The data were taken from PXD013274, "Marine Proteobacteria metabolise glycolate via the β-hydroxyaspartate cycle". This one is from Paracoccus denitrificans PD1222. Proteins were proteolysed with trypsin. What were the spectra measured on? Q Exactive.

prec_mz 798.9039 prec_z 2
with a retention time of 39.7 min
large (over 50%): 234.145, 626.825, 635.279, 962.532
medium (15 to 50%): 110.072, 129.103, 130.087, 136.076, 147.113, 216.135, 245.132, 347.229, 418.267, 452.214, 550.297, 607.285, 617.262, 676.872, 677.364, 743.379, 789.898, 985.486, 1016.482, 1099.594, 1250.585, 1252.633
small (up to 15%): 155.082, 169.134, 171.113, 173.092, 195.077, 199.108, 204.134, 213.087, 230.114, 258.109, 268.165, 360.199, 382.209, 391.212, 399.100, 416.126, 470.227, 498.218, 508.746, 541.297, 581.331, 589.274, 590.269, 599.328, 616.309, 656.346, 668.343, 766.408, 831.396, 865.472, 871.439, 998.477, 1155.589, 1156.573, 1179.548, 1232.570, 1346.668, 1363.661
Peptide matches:
  EDGPVHPVNAYALSK, probability 99%
Modified residues: none; Calculated monoisotopic mass: 1595.7944 Da; Explained intensity: 67%; Bonds covered: 10 of 14; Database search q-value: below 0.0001; Protein: NAD-dependent epimerase/dehydratase (Pden_3553, A1B7X9); Location: 124-138; Observed mass: 1595.793 Da; Order taken from the database: E1-D2, G3-V5, N9-A10
Ion assignments: 962.532 = y9, 234.145 = y2, 635.279 = b6, 676.872 = y13++, 110.072 = immonium H, 147.113 = y1, 136.076 = immonium Y, 789.898 = parent-H2O++, 129.103 = y1-H2O, 607.285 = a6, 418.267 = y4, 1250.585 = b12, 347.229 = y3, 216.135 = y2-H2O, 1099.594 = y10, 130.087 = y1-NH3, 550.297 = y10++, 1016.482 = b10, 617.262 = b6-H2O, 155.082 = int GP, 391.212 = int GPVH, 590.269 = b11++, 1363.661 = b13, 1179.548 = b11, 1232.570 = b12-H2O, 998.477 = b10-H2O, 382.209 = int PVNA, 616.309 = int PVNAYA, 865.472 = y8, 508.746 = b10++, 581.331 = y5, 470.227 = a5, 498.218 = b5, 541.297 = y10-H2O++, 766.408 = y7, 831.396 = b8